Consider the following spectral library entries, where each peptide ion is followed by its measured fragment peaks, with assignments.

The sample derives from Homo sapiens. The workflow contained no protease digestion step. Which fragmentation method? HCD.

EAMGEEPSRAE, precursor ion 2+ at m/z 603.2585
102.055	20	a1
102.603	4	?
104.053	49	immonium M
115.087	4	?
121.113	4	?
127.086	4	?
129.102	17	?
155.082	14	?
159.077	6	int(GE-CO)
166.051	3	?
173.092	52	a2
175.091	8	?
179.798	3	?
183.077	11	b2-H2O
187.072	16	int(GE)
189.069	10	int(MG)
201.087	55	b2
204.855	4	?
213.088	4	?
219.099	6	y2
222.487	3	?
222.606	3	?
231.098	4	?
240.136	7	?
241.082	4	?
250.728	4	?
259.019	4	?
280.147	8	y5++
290.119	4	?
310.730	4	?
314.116	20	b3-H2O
316.115	8	int(GEE)
318.112	17	int(MGE)
324.168	7	?
357.478	4	?
370.941	4	?
371.142	10	b4-H2O
395.208	4	?
427.828	4	?
452.228	4	?
462.228	7	y4
481.824	8	?
482.818	14	?
499.162	4	?
531.223	4	?
541.277	7	y5-H2O
542.259	16	y5-NH3
559.284	100	y5
668.978	4	?
670.323	13	y6-H2O
688.327	45	y6
689.340	11	?
817.366	18	y7
856.385	10	y8-H2O
874.390	98	y8
1005.433	34	y9
1165.588	4	?
1196.316	4	?
Certainty: 0.99

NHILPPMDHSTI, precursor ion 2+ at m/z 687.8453
110.071	30	immonium H
129.103	2	?
136.076	3	?
156.076	2	?
166.061	3	?
179.093	3	?
183.150	3	int(LP-CO)
187.145	3	?
189.087	3	int(ST)
201.242	2	?
207.088	5	int(HS-H2O)
211.145	2	int(LP)
215.138	3	y2-H2O
218.056	3	?
223.156	4	int(HI-CO)
224.114	13	a2
225.098	5	int(HS)
233.151	2	y2
235.083	42	b2-NH3
244.094	3	?
251.152	3	int(HI)
252.109	100	b2
253.092	2	int(DH)
326.153	4	int(PPM)
344.126	2	int(PMD)
346.224	3	?
347.184	4	b3-H2O
348.167	8	b3-NH3
357.178	2	?
364.237	2	int(HIL)
365.193	35	b3
377.847	2	?
416.837	2	?
439.235	3	y4-H2O
441.181	21	int(PPMD)
457.240	9	y4
458.215	3	?
461.255	2	b4-NH3
478.276	10	b4
479.286	2	?
481.191	4	int(PMDH)
550.245	5	?
554.266	3	y5-H2O
568.222	2	int(PMDHS)
572.272	3	y5
578.240	9	int(PPMDH)
637.281	2	?
665.278	5	?
669.424	8	?
683.297	2	?
685.304	2	y6-H2O
691.329	2	?
730.308	2	?
782.358	4	y7-H2O
784.336	2	?
800.359	10	y7
861.398	2	?
879.397	7	y8-H2O
897.414	32	y8
918.459	3	b8
1010.502	3	y9
1040.126	2	?
1169.310	2	?
1367.668	2	?
Certainty: 0.99

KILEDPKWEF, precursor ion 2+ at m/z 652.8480
101.107	8	a1
102.055	3	immonium E
120.080	6	immonium F
129.102	100	?
130.065	8	?
159.092	36	immonium W
166.086	9	y1
170.061	4	?
197.165	33	?
199.182	3	?
213.088	5	?
214.191	12	a2
215.140	3	?
216.102	6	?
224.175	8	b2-H2O
225.161	5	b2-NH3
226.155	74	?
231.113	6	?
242.187	9	b2
243.135	5	?
270.162	3	?
277.118	17	y2-H2O
288.136	5	?
295.132	4	y2
299.105	5	?
315.182	3	?
316.130	12	?
323.172	3	?
327.277	4	a3
337.260	3	b3-H2O
341.181	15	?
355.273	5	b3
358.161	10	int(LED)
384.237	7	?
412.235	16	int(PKW)
452.217	3	?
464.180	7	?
470.230	3	int(EDPK)
471.245	4	int(ILED)
472.226	5	?
481.212	4	y3
484.316	5	b4
527.266	4	int(DPKW)
541.276	11	?
559.294	4	?
582.326	4	b5-NH3
583.316	4	?
599.341	21	b5
609.310	6	y4
609.835	3	?
610.336	4	?
610.857	3	?
656.312	5	?
696.398	3	b6
706.354	21	y5
713.428	6	?
741.405	4	?
751.388	3	?
769.388	8	?
785.353	3	?
821.416	3	?
824.502	5	b7
898.419	7	?
1063.526	4	y8
Certainty: 0.99